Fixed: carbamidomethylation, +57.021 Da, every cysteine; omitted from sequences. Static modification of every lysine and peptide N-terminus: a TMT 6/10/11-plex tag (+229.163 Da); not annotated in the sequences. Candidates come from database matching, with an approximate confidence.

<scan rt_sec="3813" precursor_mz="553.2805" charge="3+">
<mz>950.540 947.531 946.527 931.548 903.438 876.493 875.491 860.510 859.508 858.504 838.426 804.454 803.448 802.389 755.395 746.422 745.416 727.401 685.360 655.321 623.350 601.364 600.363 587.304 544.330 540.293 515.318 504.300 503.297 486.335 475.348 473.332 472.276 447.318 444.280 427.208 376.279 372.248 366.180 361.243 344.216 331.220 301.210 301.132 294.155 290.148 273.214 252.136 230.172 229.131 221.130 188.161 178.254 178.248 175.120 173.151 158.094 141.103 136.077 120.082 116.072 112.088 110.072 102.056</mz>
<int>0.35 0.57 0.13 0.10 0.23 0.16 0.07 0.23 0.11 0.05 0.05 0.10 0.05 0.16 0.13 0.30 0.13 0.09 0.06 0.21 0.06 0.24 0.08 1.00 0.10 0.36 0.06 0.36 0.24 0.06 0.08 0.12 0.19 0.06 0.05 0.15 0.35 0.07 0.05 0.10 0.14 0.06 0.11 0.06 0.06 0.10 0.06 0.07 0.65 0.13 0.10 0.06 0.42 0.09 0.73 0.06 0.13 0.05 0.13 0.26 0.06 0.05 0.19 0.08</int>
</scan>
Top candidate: NQDPATFDIHDR
Estimated probability: 99%
Alternatives: none
Modifications: only the fixed ones
Matched intensity: 45%
Bond coverage: 10 of 11
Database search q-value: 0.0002
Taxon: Desulfitobacterium hafniense
Annotation: 110.07 is imm(H); 112.09 is imm(R-NH3); 120.08 is imm(F); 158.09 is y1-NH3; 175.12 is y1; 230.17 is tag ion; 290.15 is y2; 344.22 is b1; 366.18 is int DIH; 427.21 is y3; 444.28 is a2; 472.28 is b2; 540.29 is y4; 587.30 is b3; 655.32 is y5; 727.40 is a5; 755.40 is b5; 802.39 is y6; 838.43 is b6-H2O; 903.44 is y7

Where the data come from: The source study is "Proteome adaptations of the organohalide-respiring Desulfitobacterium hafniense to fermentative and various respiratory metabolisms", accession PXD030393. The origin of the sample is Desulfitobacterium hafniense DCB-2. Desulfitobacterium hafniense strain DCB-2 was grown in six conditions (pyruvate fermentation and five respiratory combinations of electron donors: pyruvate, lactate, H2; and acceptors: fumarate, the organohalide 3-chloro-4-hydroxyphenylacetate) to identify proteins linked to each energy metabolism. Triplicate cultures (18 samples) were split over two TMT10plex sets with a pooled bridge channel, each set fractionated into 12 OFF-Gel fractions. Experimental condition: strain: DCB-2; material: cells; extract: OFF-Gel peptide fraction; fraction: 01. Digestion was done with trypsin. The instrument was Orbitrap Fusion Lumos, and the fragmentation method was HCD.